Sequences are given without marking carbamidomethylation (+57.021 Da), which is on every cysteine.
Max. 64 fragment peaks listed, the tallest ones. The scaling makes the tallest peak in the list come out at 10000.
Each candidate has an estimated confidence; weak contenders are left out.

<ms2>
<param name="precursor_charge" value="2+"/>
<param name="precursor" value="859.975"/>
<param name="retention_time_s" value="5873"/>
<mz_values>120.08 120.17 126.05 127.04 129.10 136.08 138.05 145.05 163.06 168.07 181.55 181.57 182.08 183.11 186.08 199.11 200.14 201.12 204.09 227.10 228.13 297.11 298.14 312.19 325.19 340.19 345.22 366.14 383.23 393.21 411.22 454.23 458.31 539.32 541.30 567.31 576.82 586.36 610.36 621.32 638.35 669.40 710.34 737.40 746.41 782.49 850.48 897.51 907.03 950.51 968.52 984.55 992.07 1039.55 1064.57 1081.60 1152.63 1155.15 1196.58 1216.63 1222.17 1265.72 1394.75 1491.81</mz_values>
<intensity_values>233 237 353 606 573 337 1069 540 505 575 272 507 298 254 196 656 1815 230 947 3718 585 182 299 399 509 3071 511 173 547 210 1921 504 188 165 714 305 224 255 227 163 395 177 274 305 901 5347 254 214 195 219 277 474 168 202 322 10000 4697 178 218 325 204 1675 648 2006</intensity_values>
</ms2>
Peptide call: NLPEIAPSDPVQIGRL
Posterior probability: 0.99
Other candidates: none found
Chemical formula: C76H127N21O24 | Intensity explained: 77% | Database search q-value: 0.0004 | Protein: Autophagy-related protein 2 homolog B (ATG2B, Q96BY7) | Taxon: Homo sapiens | Measured neutral mass: 1717.935 Da | Peptide ends: one end was not made by the enzyme
Peak annotations: 345.22 [y3], 458.31 [y4], 586.36 [y5], 782.49 [y7], 897.51 [y8], 984.55 [y9], 1081.60 [y10], 541.30 [y10^2], 1152.63 [y11], 576.82 [y11^2], 1265.72 [y12], 1394.75 [y13], 1491.81 [y14], 746.41 [y14^2], 228.13 [b2], 325.19 [b3], 454.23 [b4], 567.31 [b5], 638.35 [b6], 1064.57 [y10-NH3], 737.40 [y14-H2O^2], 621.32 [b6-NH3], 200.14 [a2], 539.32 [a5], 199.11 [internal-PE-CO], 227.10 [internal-PE], 340.19 [internal-LPE], 411.22 [internal-PEIA]

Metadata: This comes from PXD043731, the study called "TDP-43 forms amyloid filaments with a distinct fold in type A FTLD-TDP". This sample is of Homo sapiens origin. The proteins had been digested by chymotrypsin. The measurements used Orbitrap Eclipse as the mass spectrometer and HCD for fragmentation.